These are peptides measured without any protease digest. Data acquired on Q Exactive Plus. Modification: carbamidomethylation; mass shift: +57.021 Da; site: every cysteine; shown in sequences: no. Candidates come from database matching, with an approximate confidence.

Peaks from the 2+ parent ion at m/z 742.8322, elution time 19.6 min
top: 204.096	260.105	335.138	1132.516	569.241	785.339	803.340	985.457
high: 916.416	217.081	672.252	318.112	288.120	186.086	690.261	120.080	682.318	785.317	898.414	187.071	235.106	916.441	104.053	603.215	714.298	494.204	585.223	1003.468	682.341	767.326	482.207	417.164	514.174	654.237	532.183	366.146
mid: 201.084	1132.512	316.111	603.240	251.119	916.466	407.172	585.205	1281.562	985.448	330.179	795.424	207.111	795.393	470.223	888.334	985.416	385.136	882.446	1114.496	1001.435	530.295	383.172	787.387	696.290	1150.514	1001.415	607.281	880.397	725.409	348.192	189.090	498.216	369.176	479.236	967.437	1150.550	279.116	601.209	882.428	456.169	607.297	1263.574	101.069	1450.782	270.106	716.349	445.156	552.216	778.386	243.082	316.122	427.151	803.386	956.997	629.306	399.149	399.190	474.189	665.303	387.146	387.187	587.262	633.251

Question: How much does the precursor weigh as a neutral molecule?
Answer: Take the m/z, subtract 1.00728, multiply what remains by 2, and you get 1483.650 Da.

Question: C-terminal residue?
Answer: It is glycine (G).

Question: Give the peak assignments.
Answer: 204.096 y2 | 335.138 y3 | 482.207 y4 | 569.241 y5 | 682.318 y6 | 795.393 y7 | 882.446 y8 | 217.081 b2 | 288.120 b3 | 417.164 b4 | 532.183 b5 | 603.215 b6 | 690.261 b7 | 803.340 b8 | 916.416 b9 | 1003.468 b10 | 1150.514 b11 | 1281.562 b12 | 186.086 y2-18 | 187.071 y2-17 | 318.112 y3-17 | 552.216 y5-17 | 665.303 y6-17 | 778.386 y7-17 | 270.106 b3-18 | 399.149 b4-18 | 514.174 b5-18 | 585.223 b6-18 | 672.252 b7-18 | 785.339 b8-18 | 898.414 b9-18 | 985.448 b10-18 | 1132.516 b11-18 | 1263.574 b12-18 | 189.090 a2 | 201.084 int EA | 207.111 int SF-28 | 235.106 int SF | 251.119 int FM-28 | 260.105 int MQ | 279.116 int FM | 316.111 int AED | 330.179 int LSF-18 | 348.192 int LSF | 366.146 int SFM | 387.187 int DASL | 407.172 int FMQ | 445.156 int EAED | 494.204 int SFMQ | 104.053 immonium M | 120.080 immonium F

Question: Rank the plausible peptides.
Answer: SEAEDASLLSFMQG - 0.99

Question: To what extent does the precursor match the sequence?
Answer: m/z calculated: 742.8323. Resulting error: -0.2 ppm.

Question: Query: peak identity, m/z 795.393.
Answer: m/z 795.393 is assigned as y7, that is, the last 7 residues (LLSFMQG), charge 1+.

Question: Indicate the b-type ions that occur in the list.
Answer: b2, b3, b4, b5, b6, b7, b8, b9, b10, b11 and b12.

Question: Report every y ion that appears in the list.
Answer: y2, y3, y4, y5, y6, y7 and y8.